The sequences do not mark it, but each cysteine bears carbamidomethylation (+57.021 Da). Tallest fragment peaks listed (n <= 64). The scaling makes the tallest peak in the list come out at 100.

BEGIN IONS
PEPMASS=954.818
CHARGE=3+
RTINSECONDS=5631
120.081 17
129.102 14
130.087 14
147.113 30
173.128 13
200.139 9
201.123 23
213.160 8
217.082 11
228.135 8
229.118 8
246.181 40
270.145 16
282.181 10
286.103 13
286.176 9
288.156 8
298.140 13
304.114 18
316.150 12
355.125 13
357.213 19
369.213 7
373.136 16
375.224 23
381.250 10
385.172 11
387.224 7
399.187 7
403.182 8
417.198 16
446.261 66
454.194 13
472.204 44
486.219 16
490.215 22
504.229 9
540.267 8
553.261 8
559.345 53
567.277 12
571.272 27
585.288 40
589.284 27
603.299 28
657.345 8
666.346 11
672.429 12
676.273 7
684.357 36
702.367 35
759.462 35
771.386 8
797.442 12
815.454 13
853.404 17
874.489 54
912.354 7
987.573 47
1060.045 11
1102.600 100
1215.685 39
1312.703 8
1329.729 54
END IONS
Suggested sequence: ISDTSVVLSMDNNR(+0.98)NLDLDSIIAEVK
Probability correct: 0.95
Modifications: citrullination on R14
Matched intensity: 75%
Fragment ions:
y1	147.113
y2	246.181
y3	375.224
y4	446.261
y5	559.345
y6	672.429
y7	759.462
y8	874.489
y9	987.573
y10	1102.600
y11	1215.685
y12	1329.729
b2	201.123
b3	316.150
b4	417.198
b5	504.229
b6	603.299
b7	702.367
b8	815.454
y1-H2O	129.102
y1-NH3	130.087
y3-H2O	357.213
y12-NH3	1312.703
b3-H2O	298.140
b4-H2O	399.187
b5-H2O	486.219
b6-H2O	585.288
b7-H2O	684.357
b8-H2O	797.442
a2	173.128
a3	288.156
NL-CO internal	200.139
VL internal	213.160
DT internal	217.082
NL internal	228.135
LD internal	229.118
SDT-H2O internal	286.103
SVV internal	286.176
SDT internal	304.114
TSVV internal	387.224
DTSV internal	403.182

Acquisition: The sample comes from Homo sapiens. Recorded for this sample: material: saliva; clinical group: healthy; fraction: 4. Frag. method: HCD.